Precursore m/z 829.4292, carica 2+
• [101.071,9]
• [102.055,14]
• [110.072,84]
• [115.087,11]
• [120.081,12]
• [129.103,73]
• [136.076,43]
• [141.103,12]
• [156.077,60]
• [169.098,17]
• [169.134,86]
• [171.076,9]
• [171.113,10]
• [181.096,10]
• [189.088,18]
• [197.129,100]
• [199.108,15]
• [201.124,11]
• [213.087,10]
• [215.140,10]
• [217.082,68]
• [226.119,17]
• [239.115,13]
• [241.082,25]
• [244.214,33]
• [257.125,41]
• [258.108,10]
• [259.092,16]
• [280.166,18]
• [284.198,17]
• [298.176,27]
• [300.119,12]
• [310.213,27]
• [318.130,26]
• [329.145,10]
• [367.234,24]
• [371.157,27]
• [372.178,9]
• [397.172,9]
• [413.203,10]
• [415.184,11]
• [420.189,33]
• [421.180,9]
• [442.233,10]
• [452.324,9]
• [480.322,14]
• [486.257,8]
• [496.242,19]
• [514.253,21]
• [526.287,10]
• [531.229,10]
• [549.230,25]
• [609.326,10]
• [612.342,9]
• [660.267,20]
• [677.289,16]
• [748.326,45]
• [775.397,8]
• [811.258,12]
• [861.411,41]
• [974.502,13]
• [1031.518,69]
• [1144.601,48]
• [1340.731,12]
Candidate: TDTPVIGILAQEYTH
Conf.: 99%
Alternative assignments: none close
Elemental formula: C74H116N18O25; Monoisotopic mass: 1656.8359 Da; Mass error: +4.8 ppm; Intensity explained: 77%; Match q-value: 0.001; Protein: folate gamma-glutamyl hydrolase (LOC103510655, A0A3Q0IW23); Residues: 33-47; Taxon: Diaphorina citri; Precursor neutral mass: 1656.844 Da
Fragment assignments: internal PV at 197.129; internal PV-CO at 169.134; imm H at 110.072; y9 at 1031.518; b2 at 217.082; y1 at 156.077; y10 at 1144.601; y6 at 748.326; imm Y at 136.076; y7 at 861.411; y2 at 257.125; y3 at 420.189; internal TPV at 298.176; internal PVI at 310.213; b3 at 318.130; y4 at 549.230; internal PVIG at 367.234; b5 at 514.253; y5-NH3 at 660.267; b5-H2O at 496.242; internal TPV-H2O at 280.166; a2 at 189.088; internal IGI at 284.198; y5 at 677.289; internal TP at 199.108; internal PVIGI at 480.322; imm E at 102.055; y2-H2O at 239.115; y8 at 974.502; b3-H2O at 300.119; y12 at 1340.731; b4 at 415.184; internal TP-H2O at 181.096; internal AQE at 329.145; internal QE at 258.108; internal IG at 171.113; internal DTPV at 413.203; b6-H2O at 609.326; internal LAQE at 442.233; b4-H2O at 397.172; imm Q at 101.071; a5 at 486.257

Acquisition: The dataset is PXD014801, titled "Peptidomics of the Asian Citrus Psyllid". The material is from Diaphorina citri. The study develops methods to extract endogenous peptides from the Asian citrus psyllid, the insect vector of the bacteria causing Huanglongbing, and describes its native peptidome with a focus on candidate neuropeptides. Phenol, chloroform/methanol and TCA/acetone extraction methods were compared. Enzyme: none (no digestion step). Acquisition was done on Orbitrap Fusion Lumos.